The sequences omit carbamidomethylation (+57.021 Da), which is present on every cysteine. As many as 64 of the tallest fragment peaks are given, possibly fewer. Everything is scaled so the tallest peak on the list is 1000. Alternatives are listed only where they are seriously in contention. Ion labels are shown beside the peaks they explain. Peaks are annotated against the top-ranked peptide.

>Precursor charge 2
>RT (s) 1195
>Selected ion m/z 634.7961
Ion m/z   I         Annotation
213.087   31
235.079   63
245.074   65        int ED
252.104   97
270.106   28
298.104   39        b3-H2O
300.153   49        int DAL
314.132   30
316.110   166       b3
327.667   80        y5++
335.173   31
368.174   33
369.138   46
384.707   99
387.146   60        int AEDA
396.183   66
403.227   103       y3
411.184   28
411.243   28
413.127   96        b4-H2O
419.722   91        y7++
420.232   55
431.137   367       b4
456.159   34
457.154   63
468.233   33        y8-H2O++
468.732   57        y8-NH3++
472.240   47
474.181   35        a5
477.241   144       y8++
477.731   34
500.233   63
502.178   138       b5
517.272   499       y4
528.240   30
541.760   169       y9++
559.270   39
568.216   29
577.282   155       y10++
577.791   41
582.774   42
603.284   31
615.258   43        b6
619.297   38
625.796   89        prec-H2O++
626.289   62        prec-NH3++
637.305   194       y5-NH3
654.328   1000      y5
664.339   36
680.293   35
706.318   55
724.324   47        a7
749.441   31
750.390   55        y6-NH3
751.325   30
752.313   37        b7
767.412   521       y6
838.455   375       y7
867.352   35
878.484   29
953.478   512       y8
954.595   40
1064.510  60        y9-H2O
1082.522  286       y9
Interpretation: DAEDALHNLDR
Match probability: 99%
Molecular formula: C51H81N17O21; Monoisotopic mass: 1267.5793 Da; Matched intensity: 80%; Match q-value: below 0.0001; Source protein: Serine/arginine-rich splicing factor 10 (Srsf10, Q9R0U0); Organism: Mus musculus; Measured neutral mass: 1267.578 Da

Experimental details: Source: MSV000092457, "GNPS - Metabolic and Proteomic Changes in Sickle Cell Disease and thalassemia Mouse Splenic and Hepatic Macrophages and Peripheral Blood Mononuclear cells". The biological source of the sample is Mus musculus. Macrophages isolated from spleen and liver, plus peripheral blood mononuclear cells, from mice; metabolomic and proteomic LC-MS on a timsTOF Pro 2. The sample: material: spleen macrophages; health: beta-thalassemia; genotype: Hbbth3/+ (heterozygous beta1/beta2 globin deletion). Peptides were generated by digestion with trypsin. Analysis was carried out on timsTOF Pro 2.